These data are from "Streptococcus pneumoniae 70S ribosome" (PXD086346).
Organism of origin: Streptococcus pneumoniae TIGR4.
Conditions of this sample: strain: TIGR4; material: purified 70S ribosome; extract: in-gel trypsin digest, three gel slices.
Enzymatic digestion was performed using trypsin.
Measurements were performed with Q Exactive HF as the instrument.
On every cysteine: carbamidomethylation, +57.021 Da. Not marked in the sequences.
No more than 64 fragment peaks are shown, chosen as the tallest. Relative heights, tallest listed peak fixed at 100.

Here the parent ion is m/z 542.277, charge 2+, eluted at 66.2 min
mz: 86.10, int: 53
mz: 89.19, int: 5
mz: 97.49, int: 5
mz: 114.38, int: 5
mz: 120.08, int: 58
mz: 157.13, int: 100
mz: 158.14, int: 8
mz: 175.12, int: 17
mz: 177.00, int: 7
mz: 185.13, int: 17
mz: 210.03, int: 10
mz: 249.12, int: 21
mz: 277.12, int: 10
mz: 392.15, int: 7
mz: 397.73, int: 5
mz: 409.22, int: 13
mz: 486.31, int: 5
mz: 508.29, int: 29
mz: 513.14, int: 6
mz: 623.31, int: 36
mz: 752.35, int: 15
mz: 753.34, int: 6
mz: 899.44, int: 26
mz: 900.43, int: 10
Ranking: {"AIFEDVSFR": "99%"}
PTMs: none | Molecular formula: C50H74N12O15 | Bonds covered: 6 of 8 | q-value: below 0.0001 | Source protein: ABC transporter, ATP-binding protein (SP_0770, A0A0H2UPF2) | Stretches of unproven order: A1-I2, S7-F8
Ion assignments: [(157.13, "a2"), (120.08, "imm. F"), (86.10, "imm. L/I"), (623.31, "y5"), (508.29, "y4"), (899.44, "y7"), (249.12, "internal-FE-CO"), (185.13, "b2"), (175.12, "y1"), (752.35, "y6"), (409.22, "y3"), (277.12, "internal-FE"), (158.14, "a2 isotope")]